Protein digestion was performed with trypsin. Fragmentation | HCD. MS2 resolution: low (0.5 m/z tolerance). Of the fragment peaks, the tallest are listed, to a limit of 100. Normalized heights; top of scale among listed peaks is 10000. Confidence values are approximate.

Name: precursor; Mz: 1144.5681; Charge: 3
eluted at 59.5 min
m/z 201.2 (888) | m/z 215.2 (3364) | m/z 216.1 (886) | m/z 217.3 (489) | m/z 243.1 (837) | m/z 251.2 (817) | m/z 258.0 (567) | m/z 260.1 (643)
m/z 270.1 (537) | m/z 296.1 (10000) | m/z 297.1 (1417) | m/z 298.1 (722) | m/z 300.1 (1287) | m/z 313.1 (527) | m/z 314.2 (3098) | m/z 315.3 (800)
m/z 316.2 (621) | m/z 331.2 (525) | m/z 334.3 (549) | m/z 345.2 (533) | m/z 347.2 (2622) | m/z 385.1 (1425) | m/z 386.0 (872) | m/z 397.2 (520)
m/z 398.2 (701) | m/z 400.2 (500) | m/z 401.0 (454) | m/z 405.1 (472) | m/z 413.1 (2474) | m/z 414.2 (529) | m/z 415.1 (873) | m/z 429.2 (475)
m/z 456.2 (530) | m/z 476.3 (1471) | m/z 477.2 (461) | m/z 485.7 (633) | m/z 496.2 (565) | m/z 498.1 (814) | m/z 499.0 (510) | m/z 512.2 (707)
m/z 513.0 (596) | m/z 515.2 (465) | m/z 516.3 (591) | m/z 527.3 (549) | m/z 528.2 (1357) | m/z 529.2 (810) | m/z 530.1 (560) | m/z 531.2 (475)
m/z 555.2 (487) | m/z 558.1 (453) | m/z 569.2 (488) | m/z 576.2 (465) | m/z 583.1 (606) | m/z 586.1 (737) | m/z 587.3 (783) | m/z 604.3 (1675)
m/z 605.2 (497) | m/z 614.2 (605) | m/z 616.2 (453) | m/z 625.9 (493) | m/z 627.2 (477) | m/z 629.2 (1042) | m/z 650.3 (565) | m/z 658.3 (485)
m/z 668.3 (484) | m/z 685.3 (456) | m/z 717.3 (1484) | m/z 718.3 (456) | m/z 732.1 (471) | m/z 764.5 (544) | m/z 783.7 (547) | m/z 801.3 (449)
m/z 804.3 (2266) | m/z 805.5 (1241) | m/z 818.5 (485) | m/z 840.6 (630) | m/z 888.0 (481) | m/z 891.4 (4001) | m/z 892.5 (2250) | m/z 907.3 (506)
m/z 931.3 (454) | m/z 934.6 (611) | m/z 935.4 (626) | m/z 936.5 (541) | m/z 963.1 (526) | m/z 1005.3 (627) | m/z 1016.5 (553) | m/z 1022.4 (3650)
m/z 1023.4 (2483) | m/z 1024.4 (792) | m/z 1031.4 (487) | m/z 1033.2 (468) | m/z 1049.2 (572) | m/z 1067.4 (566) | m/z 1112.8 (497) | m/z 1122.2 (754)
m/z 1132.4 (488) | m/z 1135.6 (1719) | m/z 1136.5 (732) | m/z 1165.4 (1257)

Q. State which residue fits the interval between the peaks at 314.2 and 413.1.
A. The step is 98.9; valine (V) has residue mass 99.1 and matches it.

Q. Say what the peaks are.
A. 260.1 = y2+, 347.2 = y3+, 476.3 = y4+, 604.3 = y5+, 717.3 = y6+, 804.3 = y7+, 891.4 = y8+, 1022.4 = y9+, 1135.6 = y10+, 1165.4 = y22++, 215.2 = b2+, 314.2 = b3+, 413.1 = b4+, 528.2 = b5+, 629.2 = b6+, 1016.5 = b11+, 243.1 = y2-NH3+, 587.3 = y5-NH3+, 296.1 = b3-H2O+, 668.3 = b7-H2O+, 414.2 = b4+ M+1, 477.2 = y4+ M+1, 605.2 = y5+ M+1, 718.3 = y6+ M+1, 892.5 = y8+ M+1, 1023.4 = y9+ M+1, 1136.5 = y10+ M+1

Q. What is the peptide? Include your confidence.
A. ITVVDTGGSGESSGANKVTSYATNLMSSLQESLK (confidence 99%)

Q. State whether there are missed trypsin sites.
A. Yes: after K17 (1 in all).

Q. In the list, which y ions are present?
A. y2, y3, y4, y5, y6, y7, y8, y9, y10 and y22.

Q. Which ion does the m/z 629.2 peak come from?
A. The peak at m/z 629.2 is assigned to b6+, which represents the first 6 residues (ITVVDT), charge 1+.

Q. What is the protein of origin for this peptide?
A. Flotillin-like protein FloT (floT, O32076), residues 435 to 468.